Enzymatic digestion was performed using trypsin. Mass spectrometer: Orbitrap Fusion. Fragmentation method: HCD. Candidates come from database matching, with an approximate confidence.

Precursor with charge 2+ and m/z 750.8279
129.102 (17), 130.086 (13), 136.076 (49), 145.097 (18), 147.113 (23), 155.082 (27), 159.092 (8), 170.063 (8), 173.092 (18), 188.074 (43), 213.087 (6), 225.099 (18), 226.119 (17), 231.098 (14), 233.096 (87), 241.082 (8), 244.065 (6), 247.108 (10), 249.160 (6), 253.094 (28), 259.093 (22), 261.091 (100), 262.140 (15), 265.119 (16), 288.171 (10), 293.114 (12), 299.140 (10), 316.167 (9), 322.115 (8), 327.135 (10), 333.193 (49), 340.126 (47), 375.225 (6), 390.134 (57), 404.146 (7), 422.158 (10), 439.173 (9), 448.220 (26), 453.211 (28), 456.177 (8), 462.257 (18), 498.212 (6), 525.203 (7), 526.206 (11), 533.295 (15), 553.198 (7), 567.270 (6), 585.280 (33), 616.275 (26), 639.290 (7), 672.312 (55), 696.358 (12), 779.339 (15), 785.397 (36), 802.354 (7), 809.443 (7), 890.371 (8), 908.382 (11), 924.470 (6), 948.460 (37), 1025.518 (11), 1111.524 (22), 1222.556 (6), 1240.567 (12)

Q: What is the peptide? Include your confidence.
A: MEEYYLSHDWK
Conf.: 99%

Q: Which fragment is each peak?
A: 129.102 (y1-H2O) | 130.086 (y1-NH3) | 136.076 (Y immonium) | 147.113 (y1) | 159.092 (W immonium) | 225.099 (int(SH)) | 231.098 (int(EE-CO)) | 233.096 (a2) | 241.082 (int(EE-H2O)) | 253.094 (int(HD)) | 259.093 (int(EE)) | 261.091 (b2) | 265.119 (int(EY-CO)) | 293.114 (int(EY)) | 299.140 (int(YY-CO)) | 316.167 (y2-NH3) | 322.115 (int(SHD-H2O)) | 327.135 (int(YY)) | 333.193 (y2) | 340.126 (int(SHD)) | 390.134 (b3) | 404.146 (int(EEY-H2O)) | 422.158 (int(EEY)) | 439.173 (int(HDW)) | 448.220 (y3) | 453.211 (int(LSHD)) | 456.177 (int(EYY)) | 525.203 (a4) | 526.206 (int(SHDW)) | 553.198 (b4) | 567.270 (y4-H2O) | 585.280 (y4) | 672.312 (y5) | 785.397 (y6) | 948.460 (y7) | 1111.524 (y8) | 1222.556 (y9-H2O) | 1240.567 (y9)

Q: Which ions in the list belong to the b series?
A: b2, b3 and b4.

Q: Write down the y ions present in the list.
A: y1, y2, y3, y4, y5, y6, y7, y8 and y9.